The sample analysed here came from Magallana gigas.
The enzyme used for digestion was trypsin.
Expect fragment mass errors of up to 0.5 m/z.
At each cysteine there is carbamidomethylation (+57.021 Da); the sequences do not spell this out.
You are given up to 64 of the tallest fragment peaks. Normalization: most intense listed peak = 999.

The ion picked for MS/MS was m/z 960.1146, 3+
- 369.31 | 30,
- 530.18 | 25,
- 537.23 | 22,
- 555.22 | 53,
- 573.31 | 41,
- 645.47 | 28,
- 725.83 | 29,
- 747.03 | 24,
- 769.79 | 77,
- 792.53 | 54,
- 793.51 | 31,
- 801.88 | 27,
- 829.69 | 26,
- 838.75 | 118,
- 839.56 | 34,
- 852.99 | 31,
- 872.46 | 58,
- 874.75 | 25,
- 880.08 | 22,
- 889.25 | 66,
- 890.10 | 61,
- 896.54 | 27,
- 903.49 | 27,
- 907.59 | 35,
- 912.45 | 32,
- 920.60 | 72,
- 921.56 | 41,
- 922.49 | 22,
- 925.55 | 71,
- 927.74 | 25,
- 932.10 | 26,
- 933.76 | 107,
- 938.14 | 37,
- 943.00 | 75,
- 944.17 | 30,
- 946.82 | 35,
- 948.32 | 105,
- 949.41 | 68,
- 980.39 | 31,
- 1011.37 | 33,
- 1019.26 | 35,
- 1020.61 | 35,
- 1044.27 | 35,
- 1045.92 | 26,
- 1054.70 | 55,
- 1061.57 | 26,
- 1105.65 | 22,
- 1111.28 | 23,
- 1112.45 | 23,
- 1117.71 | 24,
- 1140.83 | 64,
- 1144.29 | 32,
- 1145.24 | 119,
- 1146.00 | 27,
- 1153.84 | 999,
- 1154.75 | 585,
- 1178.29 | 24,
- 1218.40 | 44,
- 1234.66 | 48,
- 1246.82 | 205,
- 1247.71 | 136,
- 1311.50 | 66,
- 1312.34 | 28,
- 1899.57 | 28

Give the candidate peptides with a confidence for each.
EGAEGEPTSEDTPSKESQVQFEDLLR (0.99)

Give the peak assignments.
b4-H2O (369.31), b6-H2O (555.22), b6 (573.31), y5 (645.47), y6 (792.53), y6+i (793.51), y14²⁺ (838.75), y15²⁺ (889.25), y7-NH3 (903.49), y7 (920.60), y7+i (921.56), y16²⁺ (946.82), y17²⁺ (1011.37), b20²⁺ (1044.27), y18²⁺ (1054.70), b21²⁺ (1117.71), y20²⁺ (1153.84), y21²⁺ (1218.40), y10 (1234.66), y22²⁺ (1246.82)

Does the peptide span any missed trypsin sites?
The enzyme failed to cut after K15, giving a count of 1.

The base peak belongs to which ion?
That's y20²⁺ at m/z 1153.84, in other words the last 20 residues (PTSEDTPSKESQVQFEDLLR), charge 2+.

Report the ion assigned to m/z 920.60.
The peak at m/z 920.60 is the ion y7, which here means the last 7 residues (QFEDLLR), charge 1+.

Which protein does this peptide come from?
Small ribosomal subunit protein mS23 (CGI_10003034, K1PSU9), residues 126 to 151 (not unique: other genes encoding it, 3).